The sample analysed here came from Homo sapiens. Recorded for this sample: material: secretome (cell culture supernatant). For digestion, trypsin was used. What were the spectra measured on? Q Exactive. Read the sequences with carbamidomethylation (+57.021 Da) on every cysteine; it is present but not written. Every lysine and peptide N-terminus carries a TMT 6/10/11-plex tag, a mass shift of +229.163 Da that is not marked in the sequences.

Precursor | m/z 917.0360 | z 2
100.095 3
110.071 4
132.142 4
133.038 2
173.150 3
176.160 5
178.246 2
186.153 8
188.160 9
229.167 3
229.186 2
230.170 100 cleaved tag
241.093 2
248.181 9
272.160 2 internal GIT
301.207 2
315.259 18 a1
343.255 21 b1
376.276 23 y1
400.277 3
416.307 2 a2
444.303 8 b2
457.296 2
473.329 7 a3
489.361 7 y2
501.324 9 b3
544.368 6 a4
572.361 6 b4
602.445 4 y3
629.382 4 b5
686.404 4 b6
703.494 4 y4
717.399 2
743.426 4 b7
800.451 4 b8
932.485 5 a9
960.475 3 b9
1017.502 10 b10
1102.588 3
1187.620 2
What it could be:
  LTGAGGGGCGITLLK, 99%
Mods: only the fixed ones | Chemical formula: C74[13C]8H143N19[15N]2O23S | Precursor mass error: -1.1 ppm | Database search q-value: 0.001 | Protein match: Mevalonate kinase (MVK, Q03426) | Location: 331-345 | Taxon: Homo sapiens | Precursor neutral mass: 1832.057 Da | Order not shown by the fragments: none